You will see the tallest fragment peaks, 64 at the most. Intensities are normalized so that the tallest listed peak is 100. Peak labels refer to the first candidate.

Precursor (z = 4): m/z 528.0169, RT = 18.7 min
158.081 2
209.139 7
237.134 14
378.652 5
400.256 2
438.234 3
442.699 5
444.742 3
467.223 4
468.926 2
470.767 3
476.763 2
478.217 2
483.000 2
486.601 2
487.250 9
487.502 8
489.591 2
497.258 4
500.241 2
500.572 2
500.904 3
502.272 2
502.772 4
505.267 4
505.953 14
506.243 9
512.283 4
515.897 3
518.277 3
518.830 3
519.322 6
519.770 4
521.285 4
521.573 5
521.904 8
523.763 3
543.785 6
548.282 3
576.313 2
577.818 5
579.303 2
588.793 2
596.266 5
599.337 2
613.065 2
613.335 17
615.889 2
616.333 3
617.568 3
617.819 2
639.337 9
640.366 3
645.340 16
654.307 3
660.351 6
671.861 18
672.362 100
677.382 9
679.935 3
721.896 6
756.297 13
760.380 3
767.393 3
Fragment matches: 467.22 -> y_3 +ERY; 596.27 -> y_4 +E; 756.30 -> y_5 +C[+57.0215]; 378.65 -> y_5^2+; 442.70 -> y_6^2+ +K; 478.22 -> y_7^2+ +A; 470.77 -> b_8^2+; 577.82 -> b_10^2+ +DV; 613.34 -> b_11^2+ +A; 677.38 -> b_12^2+ +K; 505.27 -> b_13^3+ +C[+57.0215]; 548.28 -> b_14^3+ +E; 519.77 -> b_9-17^2+; 523.76 -> p-17^4+
Leading candidate: SKRRVSPEDVAKC[+57.0215]EERY
Probability: 90%
Also possible: none
PTMs: carbamidomethylation on C13
Chemical formula: C87H145N29O30S
Calculated mass: 2108.0433 Da
Precursor error: -2.3 ppm
From protein: S1 motif domain-containing protein (CHLRE_12g490000v5, A0A2K3D261)
Location: 87-103
Order not fixed by the main ion series: S1-E8, D9-V10, E15-Y17

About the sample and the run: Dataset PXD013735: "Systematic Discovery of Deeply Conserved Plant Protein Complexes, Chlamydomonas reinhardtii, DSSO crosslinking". The origin of the sample is Chlamydomonas reinhardtii. Experimental condition: run type: fraction series; strain: UTEX 90; material: whole-cell native extract; treatment: DSSO crosslinking (0.5 mM, 1 hour); extract: size exclusion chromatography fraction of native extract; fraction: SEC fraction 19. Enzyme: chymotrypsin. Fragmentation: CID; instrument: Orbitrap Fusion Lumos.